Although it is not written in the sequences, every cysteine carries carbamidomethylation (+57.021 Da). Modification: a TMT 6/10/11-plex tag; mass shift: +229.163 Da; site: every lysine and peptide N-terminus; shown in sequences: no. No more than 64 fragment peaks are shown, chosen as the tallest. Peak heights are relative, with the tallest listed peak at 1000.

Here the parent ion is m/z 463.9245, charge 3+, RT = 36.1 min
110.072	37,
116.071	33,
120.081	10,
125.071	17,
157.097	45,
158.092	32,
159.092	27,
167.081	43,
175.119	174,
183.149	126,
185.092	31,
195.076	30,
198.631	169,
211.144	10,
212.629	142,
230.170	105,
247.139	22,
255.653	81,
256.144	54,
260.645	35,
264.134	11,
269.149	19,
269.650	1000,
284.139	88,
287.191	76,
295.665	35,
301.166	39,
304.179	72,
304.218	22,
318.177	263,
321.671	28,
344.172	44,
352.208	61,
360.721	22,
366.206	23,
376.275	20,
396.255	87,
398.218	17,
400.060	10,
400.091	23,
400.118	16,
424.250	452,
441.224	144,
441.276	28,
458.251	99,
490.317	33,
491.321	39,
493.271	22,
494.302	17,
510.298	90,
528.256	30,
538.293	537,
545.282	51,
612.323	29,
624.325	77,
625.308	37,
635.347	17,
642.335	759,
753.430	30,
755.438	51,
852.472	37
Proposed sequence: GHNPLPSPWR
How sure: 0.99
Precursor error: +0.0 ppm
Share of listed intensity explained: 83%
Bonds covered: 8 of 9
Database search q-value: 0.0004
Residues the ladder does not order: P8-W9
Ion assignments:
ion	m/z
y1	175.119
y3	458.251
y4	545.282
y5	642.335
y5^2	321.671
y7	852.472
b1	287.191
b2	424.250
b2^2	212.629
b3	538.293
b3^2	269.650
b4	635.347
b4^2	318.177
y1-NH3	158.092
y2-NH3	344.172
y3-NH3	441.224
y4-NH3	528.256
y5-H2O	624.325
y5-NH3	625.308
b3-H2O^2	260.645
b5-NH3^2	366.206
a2	396.255
a3	510.298
int(PS-CO)	157.097
int(PS-H2O)	167.081
int(PL-CO)	183.149
int(PS)	185.092
int(PL)	211.144
int(PW-CO)	256.144
int(PW)	284.139
H immonium	110.072
W immonium	159.092
intact tag	230.170

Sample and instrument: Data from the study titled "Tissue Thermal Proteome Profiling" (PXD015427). Species of origin: Rattus norvegicus. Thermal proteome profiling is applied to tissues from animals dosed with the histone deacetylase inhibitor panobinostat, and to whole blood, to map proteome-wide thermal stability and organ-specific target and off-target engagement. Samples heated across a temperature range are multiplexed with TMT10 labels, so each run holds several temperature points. Enzymatic digestion was performed using trypsin. Fragmentation was carried out by HCD, with Q Exactive as the instrument.